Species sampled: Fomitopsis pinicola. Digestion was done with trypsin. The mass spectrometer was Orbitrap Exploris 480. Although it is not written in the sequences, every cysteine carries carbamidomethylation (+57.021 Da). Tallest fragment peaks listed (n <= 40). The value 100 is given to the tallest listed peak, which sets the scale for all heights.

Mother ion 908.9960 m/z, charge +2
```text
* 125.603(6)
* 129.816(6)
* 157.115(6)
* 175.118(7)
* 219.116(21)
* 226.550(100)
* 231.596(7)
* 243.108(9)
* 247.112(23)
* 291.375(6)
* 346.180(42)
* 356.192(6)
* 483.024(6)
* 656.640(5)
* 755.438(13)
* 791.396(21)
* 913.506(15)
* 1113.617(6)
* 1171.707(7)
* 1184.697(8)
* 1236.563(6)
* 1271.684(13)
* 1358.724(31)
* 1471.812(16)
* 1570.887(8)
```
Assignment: M(+15.99)VVLSSGTLGTPQILER, 50%; M(+15.99)VVISSGTLGTPQILER, 50%
Observed mass: 1815.977 Da
Fragment ions under the best match: y1+ 175.118; a2+ 219.116; b2+ 247.112; b3+ 346.180; y6+ 755.438; b8+ 791.396; y8+ 913.506; y12+ 1271.684; y13+ 1358.724; y14+ 1471.812; y15+ 1570.887